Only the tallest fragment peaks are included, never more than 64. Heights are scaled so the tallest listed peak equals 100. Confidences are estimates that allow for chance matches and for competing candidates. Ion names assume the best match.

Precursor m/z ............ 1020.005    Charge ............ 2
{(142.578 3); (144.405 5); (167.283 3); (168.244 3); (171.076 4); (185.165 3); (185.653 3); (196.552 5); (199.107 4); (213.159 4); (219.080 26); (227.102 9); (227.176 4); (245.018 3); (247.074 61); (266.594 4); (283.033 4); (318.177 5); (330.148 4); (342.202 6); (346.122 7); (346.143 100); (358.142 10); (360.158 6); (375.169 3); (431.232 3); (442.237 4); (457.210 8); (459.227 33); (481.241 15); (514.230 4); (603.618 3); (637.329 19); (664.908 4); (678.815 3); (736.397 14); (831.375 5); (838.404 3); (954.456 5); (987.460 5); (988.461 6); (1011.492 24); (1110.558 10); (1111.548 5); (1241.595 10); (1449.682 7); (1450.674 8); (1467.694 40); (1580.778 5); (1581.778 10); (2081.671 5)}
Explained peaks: 185.165: VI-28 internal, 199.107: PE-28 internal, 213.159: VI internal, 219.080: a(2), 227.102: PE internal, 227.176: IL internal, 247.074: b(2), 318.177: y(3), 346.143: b(3), 358.142: PEM internal, 360.158: EMV internal, 375.169: MVGS internal, 431.232: a(4), 457.210: PEMV internal, 459.227: b(4), 481.241: y(4), 514.230: PEMVG internal, 637.329: y(6), 736.397: y(7), 1011.492: y(10), 1110.558: y(11), 1241.595: y(12), 1449.682: y(14)-18, 1450.674: y(14)-17, 1467.694: y(14), 1580.778: y(15)
Call: DMVILPEMVGSMVGVYNGK, probability 0.99
Chemical formula: C89H147N21O27S3 | Bonds covered: 11 of 18 | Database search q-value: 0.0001 | Protein match: 40S ribosomal protein S15 (RPS15, A0A671UJX3) | Protein positions: 82-100 | Order not shown by the fragments: D1-M2, P6-E7, G10-M12, G14-V15, N17-K19

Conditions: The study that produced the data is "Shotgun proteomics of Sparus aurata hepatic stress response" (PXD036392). organism=Sparus aurata. Recorded for this sample: material: liver; trial: net handling; time: 45 days. The proteins were cleaved with trypsin. The mass spectrometer was Q Exactive.